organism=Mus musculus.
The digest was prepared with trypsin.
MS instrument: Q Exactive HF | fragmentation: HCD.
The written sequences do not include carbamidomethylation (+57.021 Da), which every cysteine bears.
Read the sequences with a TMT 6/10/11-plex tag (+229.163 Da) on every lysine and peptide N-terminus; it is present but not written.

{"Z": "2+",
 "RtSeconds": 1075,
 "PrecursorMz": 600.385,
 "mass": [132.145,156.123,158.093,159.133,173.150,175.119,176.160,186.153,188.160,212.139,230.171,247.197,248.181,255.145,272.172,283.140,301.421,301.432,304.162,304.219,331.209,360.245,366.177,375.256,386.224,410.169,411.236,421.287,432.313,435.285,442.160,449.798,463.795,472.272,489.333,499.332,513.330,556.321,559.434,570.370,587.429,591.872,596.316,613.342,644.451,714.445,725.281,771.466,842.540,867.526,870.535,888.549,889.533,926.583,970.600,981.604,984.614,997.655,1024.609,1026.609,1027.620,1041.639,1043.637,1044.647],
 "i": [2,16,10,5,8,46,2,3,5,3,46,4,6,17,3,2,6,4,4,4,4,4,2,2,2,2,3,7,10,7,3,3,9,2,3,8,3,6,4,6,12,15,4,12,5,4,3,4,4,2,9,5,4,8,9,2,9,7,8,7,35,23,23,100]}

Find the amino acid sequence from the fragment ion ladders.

The 2+ precursor at m/z 600.385 corresponds to a neutral mass of 1198.755 Da.

y series, C-terminal end first, starting from the mass of water plus a proton (19.018):
y1 175.119: +156.101 = R
y? 331.209: +156.090 = a mass that would fit R, or G + V
y? 556.321: +225.112 = a mass that would fit P + Q
y? 613.342: +57.021 = G
Remainder from the last y ion to MH+: 586.42 = K(+229.16) with the terminal +229.16

b series, read from the N-terminus, beginning at a proton (1.007):
b1 587.429: +586.422 = K(+229.16) with the terminal +229.16
b2 644.451: +57.022 = G
b? 926.583: +282.132 = residues left unassigned
Delta mass, final b ion to full peptide (MH+ minus water): 255.17 = a mass that would fit R + V

Between the cleavages of b 926.583 and y 331.209, by the precursor mass: 57.02 = G
Between the cleavages of b 926.583 and y 175.119, by the precursor mass: 99.07 = V

These singly charged ions give only part of the sequence: KG(225.112 Da)GVR.

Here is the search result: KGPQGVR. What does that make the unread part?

225.112 Da is PQ, whose residues add up to 225.111.
Peptide mass: 1198.755 Da (calculated).

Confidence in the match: fairly confident
Fragment assignments: 175.119 (y1), 331.209 (y3), 556.321 (y5), 613.342 (y6), 587.429 (b1), 644.451 (b2), 435.285 (b4(2+)), 926.583 (b5), 463.795 (b5(2+)), 513.330 (b6(2+)), 158.093 (y1-17), 596.316 (y6-17), 559.434 (a1), 591.872 (prec-17(2+)), 283.140 (int GPQ), 230.171 (intact tag)